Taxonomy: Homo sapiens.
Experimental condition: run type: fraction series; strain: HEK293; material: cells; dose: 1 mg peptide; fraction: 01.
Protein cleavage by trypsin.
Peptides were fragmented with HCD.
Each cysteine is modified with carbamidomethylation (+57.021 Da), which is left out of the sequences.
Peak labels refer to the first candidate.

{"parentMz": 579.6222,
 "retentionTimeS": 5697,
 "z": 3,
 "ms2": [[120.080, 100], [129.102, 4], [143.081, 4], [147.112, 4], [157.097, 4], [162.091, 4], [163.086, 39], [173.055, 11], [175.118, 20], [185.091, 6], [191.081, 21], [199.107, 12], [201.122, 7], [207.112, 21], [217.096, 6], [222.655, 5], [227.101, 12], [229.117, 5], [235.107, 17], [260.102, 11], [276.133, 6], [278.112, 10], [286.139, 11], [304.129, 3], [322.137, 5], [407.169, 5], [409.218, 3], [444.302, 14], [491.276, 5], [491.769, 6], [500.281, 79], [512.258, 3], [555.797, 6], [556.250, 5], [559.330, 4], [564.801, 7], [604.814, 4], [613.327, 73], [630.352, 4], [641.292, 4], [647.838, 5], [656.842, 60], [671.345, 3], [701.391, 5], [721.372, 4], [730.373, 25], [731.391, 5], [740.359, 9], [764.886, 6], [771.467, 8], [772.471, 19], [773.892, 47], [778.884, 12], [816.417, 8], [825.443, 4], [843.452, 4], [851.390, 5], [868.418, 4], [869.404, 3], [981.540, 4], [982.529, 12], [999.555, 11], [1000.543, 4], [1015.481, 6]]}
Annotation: F immonium (120.08), int. SP-CO (157.10), a1 (163.09), y1 (175.12), int. SP (185.09), b1 (191.08), int. PT (199.11), int. DI-CO (201.12), int. SF-CO (207.11), int. SF-H2O (217.10), y3^2 (222.66), int. PE (227.10), int. DI (229.12), int. SF (235.11), b2-H2O (260.10), b2 (278.11), int. SFS-H2O (304.13), int. SFS (322.14), b3-H2O (407.17), y3 (444.30), y8-H2O^2 (491.28), y8-NH3^2 (491.77), y8^2 (500.28), y9-H2O^2 (555.80), y4 (559.33), y9^2 (564.80), y10-NH3^2 (604.81), y10^2 (613.33), y11-H2O^2 (647.84), y11^2 (656.84), y5-NH3 (671.35), y12-H2O^2 (721.37), y12^2 (730.37), y13-H2O^2 (764.89), y13^2 (773.89), y8-H2O (981.54), y8-NH3 (982.53), y8 (999.56)
Candidate: [Carbamyl]-FSFSPEPTLEDIRR (firm)
Modifications: carbamylation on the N-terminus
Elemental formula: C77H117N21O25
Precursor error: -4.7 ppm
Backbone bonds with an ion: 9 of 13
Protein: dCTP pyrophosphatase 1 (DCTPP1, Q9H773)
Residues: 23-36
Taxon: Homo sapiens
Measured neutral mass: 1735.845 Da